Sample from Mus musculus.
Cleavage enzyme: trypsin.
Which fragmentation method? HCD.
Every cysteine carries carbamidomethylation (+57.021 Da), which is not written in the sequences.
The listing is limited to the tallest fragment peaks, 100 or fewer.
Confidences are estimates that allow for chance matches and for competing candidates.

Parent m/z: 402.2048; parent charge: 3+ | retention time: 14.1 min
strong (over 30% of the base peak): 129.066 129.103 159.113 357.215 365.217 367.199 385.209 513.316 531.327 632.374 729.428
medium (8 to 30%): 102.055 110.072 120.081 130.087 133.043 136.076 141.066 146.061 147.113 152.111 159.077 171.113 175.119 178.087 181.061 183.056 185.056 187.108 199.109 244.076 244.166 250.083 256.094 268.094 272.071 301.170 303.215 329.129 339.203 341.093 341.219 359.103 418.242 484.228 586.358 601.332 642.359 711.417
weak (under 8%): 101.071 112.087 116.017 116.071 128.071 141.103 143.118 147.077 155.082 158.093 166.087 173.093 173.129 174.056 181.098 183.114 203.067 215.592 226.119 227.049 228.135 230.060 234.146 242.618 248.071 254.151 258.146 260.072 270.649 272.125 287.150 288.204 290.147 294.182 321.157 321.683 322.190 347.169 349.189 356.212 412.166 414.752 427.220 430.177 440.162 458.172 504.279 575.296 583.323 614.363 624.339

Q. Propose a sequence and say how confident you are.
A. ECSVPTLDRK, 99%

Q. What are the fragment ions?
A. 365.217 is y6(2+), 729.428 is y6, 632.374 is y5, 531.327 is y4, 385.209 is internal SVPT, 513.316 is y4-H2O, 129.103 is y1-H2O, 147.113 is y1, 272.071 is b2-H2O, 102.055 is a1, 418.242 is y3, 711.417 is y6-H2O, 359.103 is b3-H2O, 303.215 is y2, 130.087 is y1-NH3, 133.043 is imm(C(cam)), 152.111 is y2(2+), 356.212 is y6-H2O(2+), 414.752 is y7(2+), 458.172 is b4-H2O, 112.087 is imm(R-NH3), 614.363 is y5-H2O, 427.220 is internal PTLD, 583.323 is internal PTLDR

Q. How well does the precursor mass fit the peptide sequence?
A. The error is +0.7 ppm relative to the theoretical m/z of 402.2045.

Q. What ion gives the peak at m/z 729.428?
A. The signal at m/z 729.428 is annotated y6: the last 6 residues (PTLDRK), charge 1+.